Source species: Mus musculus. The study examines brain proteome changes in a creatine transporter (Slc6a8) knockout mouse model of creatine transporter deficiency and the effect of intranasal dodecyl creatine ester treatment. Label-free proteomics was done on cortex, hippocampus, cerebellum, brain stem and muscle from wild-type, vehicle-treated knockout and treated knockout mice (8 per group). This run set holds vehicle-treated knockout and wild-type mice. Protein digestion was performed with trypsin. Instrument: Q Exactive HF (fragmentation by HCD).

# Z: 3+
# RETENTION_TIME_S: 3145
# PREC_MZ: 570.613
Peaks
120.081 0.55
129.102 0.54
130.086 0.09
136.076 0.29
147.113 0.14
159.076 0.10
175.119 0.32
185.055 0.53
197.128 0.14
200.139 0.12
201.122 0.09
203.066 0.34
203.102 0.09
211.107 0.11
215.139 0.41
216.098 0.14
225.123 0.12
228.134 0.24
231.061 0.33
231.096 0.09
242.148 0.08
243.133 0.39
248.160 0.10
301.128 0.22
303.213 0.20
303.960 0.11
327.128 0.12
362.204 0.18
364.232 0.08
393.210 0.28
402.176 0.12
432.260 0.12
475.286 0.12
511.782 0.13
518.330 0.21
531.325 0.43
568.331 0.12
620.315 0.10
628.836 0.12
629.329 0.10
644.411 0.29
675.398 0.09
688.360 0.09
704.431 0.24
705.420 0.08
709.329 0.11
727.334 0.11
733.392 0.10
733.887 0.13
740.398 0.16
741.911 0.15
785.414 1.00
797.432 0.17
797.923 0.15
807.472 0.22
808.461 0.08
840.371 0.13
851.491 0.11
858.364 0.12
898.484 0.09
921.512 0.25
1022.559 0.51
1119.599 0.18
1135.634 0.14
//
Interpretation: DDGGTEITNYIVEKR
ID confidence: secure
Modified residues: none; Chemical formula: C72H116N20O28; Backbone bonds with an ion: 10 of 14; Taxon: Mus musculus; Residues the ladder does not order: G3-E6
Peak assignments:
136.076 imm(Y)
175.119 y1
203.066 a2
216.098 internal GGT
231.061 b2
303.213 y2
432.260 y3
511.782 y8++
531.325 y4
568.331 y9++
644.411 y5
740.398 y13++
807.472 y6
921.512 y7
1022.559 y8
1135.634 y9
Likely interfering peptide: VQLLHTQNTSLINTK/3 at m/z 570.66, with y1 147.113, b2 228.134, y2 248.160, y3 362.204, y4 475.286, y6 675.398, y10 1119.599